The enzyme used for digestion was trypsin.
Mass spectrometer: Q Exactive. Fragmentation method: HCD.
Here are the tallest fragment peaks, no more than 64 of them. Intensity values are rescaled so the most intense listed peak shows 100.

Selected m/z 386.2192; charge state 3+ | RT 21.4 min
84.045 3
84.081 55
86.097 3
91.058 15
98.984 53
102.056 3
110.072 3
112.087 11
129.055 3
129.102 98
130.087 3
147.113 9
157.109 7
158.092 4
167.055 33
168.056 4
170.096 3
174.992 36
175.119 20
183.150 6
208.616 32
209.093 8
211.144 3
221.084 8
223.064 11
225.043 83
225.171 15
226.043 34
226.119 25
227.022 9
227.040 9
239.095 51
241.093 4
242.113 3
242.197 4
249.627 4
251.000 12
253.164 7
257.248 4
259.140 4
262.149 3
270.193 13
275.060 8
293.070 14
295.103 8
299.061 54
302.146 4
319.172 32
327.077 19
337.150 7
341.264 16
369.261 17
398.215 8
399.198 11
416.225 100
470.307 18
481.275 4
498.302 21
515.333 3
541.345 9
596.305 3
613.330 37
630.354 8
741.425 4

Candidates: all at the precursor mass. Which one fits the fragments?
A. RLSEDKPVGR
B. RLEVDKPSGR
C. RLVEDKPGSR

C, that is, RLVEDKPGSR. Matched b and y ions stand at 2 for A, 8 for B and 10 for C.

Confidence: 99%
Peak annotations: 416.225 [y4] | 84.081 [imm. K-NH3] | 613.330 [b5] | 319.172 [y3] | 208.616 [y4^2+] | 498.302 [b4] | 175.119 [y1] | 470.307 [a4] | 369.261 [b3] | 341.264 [a3] | 270.193 [b2] | 399.198 [y4-NH3] | 112.087 [imm. R-NH3] | 398.215 [y4-H2O] | 157.109 [y1-H2O] | 253.164 [b2-NH3] | 481.275 [b4-NH3] | 242.197 [a2] | 158.092 [y1-NH3] | 302.146 [y3-NH3] | 741.425 [b6] | 86.097 [imm. L/I] | 242.113 [internal PGS] | 102.056 [imm. E] | 596.305 [b5-NH3] | 84.045 [imm. E-H2O] | 262.149 [y2]